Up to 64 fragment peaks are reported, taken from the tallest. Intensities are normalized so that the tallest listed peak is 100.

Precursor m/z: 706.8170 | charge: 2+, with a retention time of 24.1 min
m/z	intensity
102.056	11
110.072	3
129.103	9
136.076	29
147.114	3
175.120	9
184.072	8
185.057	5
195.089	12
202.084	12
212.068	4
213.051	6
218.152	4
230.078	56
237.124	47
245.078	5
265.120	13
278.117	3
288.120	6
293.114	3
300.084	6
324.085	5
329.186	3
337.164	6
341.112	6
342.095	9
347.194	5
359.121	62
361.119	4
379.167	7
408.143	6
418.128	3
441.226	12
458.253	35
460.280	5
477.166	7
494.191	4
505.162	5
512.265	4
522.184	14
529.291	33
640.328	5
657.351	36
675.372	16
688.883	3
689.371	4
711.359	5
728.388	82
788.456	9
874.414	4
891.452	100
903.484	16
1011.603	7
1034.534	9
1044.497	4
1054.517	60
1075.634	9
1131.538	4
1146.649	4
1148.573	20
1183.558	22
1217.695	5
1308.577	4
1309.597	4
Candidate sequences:
1) NDEYYAQAPWR (99%)
Elemental formula: C64H85N17O20
Calculated mass: 1411.6157 Da
Error: +2.7 ppm
Explained intensity: 69%
Cleavages seen: 8 of 10
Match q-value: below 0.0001
Protein match: Myo-inositol 2-dehydrogenase (DEACI_0262, A0A8S0XAA5)
Position in protein: 163-173
Taxon: Acididesulfobacillus acetoxydans
Interpreted peaks: 102.056 [immonium E], 136.076 [immonium Y], 175.120 [y1+], 202.084 [a2+], 212.068 [b2-H2O+], 213.051 [b2-NH3+], 230.078 [b2+], 245.078 [internal DE], 293.114 [internal EY], 341.112 [b3-H2O+], 342.095 [b3-NH3+], 359.121 [b3+], 408.143 [internal DEY], 441.226 [y3-NH3+], 458.253 [y3+], 494.191 [a4+], 505.162 [b4-NH3+], 512.265 [y4-NH3+], 522.184 [b4+], 529.291 [y4+], 640.328 [y5-NH3+], 657.351 [y5+], 711.359 [y6-NH3+], 728.388 [y6+], 891.452 [y7+], 1054.517 [y8+], 1183.558 [y9+]
Probable co-eluting peptide: TYNMDISQIEAK, charge 2, m/z 706.84; its peaks: 147.114 [y1+], 218.152 [y2+], 265.120 [b2+], 347.194 [y3+], 460.280 [y4+], 675.372 [y6+], 788.456 [y7+], 903.484 [y8+], 1148.573 [y10+]

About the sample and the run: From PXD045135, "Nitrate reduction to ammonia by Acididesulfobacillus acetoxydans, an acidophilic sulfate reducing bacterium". Species: Acididesulfobacillus acetoxydans. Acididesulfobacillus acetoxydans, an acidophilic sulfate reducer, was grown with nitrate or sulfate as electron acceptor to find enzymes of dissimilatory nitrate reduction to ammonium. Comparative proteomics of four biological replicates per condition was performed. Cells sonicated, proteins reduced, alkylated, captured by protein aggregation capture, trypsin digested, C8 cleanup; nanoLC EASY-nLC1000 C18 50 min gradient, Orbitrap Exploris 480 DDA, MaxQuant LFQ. Sample details: strain: DSM 29876; material: cells; medium: anoxic basal medium with glycerol and yeast extract; time: mid-exponential phase; treatment: nitrate as electron acceptor (20 mM nitrate). Proteolysis was carried out with trypsin. MS/MS on Orbitrap Exploris 480, fragmentation by HCD.